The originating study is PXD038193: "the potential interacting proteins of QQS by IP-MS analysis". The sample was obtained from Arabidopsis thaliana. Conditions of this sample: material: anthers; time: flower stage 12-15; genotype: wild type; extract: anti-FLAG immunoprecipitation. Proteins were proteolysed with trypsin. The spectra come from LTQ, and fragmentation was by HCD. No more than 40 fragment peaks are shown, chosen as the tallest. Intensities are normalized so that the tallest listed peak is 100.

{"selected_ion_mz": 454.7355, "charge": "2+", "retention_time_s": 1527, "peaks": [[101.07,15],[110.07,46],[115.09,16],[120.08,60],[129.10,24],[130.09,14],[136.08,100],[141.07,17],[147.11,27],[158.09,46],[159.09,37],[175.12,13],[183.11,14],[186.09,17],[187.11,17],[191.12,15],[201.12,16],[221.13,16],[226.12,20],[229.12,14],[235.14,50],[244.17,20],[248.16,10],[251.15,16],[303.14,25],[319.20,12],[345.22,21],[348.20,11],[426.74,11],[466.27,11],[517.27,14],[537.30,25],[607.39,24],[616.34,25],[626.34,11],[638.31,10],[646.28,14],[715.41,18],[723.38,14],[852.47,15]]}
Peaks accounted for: y1 +K 147.11, y2 +T 248.16, y3 +A 319.20, y4 +F 466.27, y5 +A 537.30, y6 +W 723.38, b2 +NA 186.09, y1-18 129.10, y1-17 130.09, a2 158.09, imm F 120.08, imm W 159.09
Matches:
1) NAWAFATK	firm
PTMs: none | Molecular formula: C43H61N11O11 | Monoisotopic mass: 907.4552 Da | Precursor mass error: +1.4 ppm | Intensity explained: 33% | Cleavages seen: 6 of 7 | Observed mass: 907.456 Da | Residues the ladder does not order: N1-A2